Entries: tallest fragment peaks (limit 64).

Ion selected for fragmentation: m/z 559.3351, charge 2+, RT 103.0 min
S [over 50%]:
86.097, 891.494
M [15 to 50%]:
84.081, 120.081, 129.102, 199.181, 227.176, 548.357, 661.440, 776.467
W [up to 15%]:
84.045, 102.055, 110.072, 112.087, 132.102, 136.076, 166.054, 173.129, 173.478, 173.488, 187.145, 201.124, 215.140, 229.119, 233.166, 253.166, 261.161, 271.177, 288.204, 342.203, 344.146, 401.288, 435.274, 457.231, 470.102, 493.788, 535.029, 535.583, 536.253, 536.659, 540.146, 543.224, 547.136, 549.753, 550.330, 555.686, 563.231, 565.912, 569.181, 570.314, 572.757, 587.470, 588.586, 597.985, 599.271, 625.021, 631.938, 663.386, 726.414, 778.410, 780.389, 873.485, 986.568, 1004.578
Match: LLDDIFIRL
Confidence: 99%
Chemical formula: C53H88N12O14
Calculated mass: 1116.6543 Da
Share of listed intensity explained: 66%
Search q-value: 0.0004
Precursor neutral mass: 1116.656 Da
Order taken from the database: none
Peak identities: 86.10 is imm. L/I; 891.49 is y7; 199.18 is a2; 548.36 is y4; 661.44 is y5; 120.08 is imm. F; 776.47 is y6; 227.18 is b2; 1004.58 is y8; 288.20 is y2; 344.15 is int(LDD); 873.49 is y7-H2O; 457.23 is b4; 493.79 is b8²⁺; 201.12 is int(LD-CO); 132.10 is y1; 401.29 is y3; 342.20 is b3; 570.31 is b5; 986.57 is b8; 233.17 is int(IF-CO); 229.12 is int(LD); 261.16 is int(IF); 550.33 is p-H2O²⁺; 112.09 is imm. R-NH3; 271.18 is y2-NH3

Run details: Sample from Homo sapiens. Recorded for this sample: run type: fraction series; strain: SK-N-MC expressing HLA-A*02:01; material: cells; health: Ewing sarcoma; treatment: interferon gamma; dose: 100 IU/mL; time: 24 h; extract: HLA class I peptides (bb7.2 immunoprecipitation); fraction: 7. The samples were not digested with a protease. The mass spectrometer used was Orbitrap Fusion, with HCD as the fragmentation method.